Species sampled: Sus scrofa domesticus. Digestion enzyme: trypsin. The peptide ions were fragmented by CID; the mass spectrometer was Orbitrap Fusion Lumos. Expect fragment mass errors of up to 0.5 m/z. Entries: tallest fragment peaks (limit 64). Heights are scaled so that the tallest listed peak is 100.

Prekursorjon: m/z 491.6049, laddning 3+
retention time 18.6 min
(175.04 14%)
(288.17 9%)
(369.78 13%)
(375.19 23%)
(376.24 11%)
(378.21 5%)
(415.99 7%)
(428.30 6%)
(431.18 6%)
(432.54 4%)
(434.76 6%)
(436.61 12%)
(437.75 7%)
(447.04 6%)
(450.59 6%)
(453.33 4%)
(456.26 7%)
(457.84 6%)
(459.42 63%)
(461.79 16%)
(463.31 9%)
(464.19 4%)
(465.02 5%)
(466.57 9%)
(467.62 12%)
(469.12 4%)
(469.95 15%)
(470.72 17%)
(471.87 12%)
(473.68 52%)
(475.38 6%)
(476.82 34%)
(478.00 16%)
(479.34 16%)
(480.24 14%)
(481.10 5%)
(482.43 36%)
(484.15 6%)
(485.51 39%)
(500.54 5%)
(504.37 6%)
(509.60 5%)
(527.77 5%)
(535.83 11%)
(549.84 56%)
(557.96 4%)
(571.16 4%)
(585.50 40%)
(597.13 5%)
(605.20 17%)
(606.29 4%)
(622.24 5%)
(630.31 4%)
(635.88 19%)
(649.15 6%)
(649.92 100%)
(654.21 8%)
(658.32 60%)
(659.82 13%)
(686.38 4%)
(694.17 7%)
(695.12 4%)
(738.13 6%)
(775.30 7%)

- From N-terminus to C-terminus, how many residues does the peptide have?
  11 residues in total.

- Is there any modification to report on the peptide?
  Yes. Modification(s): a TMT 6/10/11-plex tag on the N-terminus.

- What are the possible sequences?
  - [TMT6plex]-SRPQGLTEAER, 0.99

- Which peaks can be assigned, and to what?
  649.92 (b10 2+), 549.84 (b8 2+), 585.50 (b9 2+), 485.51 (b7 2+), 375.19 (y3), 605.20 (y5), 175.04 (y1), 456.26 (b2-NH3), 775.30 (y7), 434.76 (b6 2+), 378.21 (b5 2+), 606.29 (y5 iso1)

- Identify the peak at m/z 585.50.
  m/z 585.50, ion b9 2+, the first 9 residues (SRPQGLTEA), charge 2+.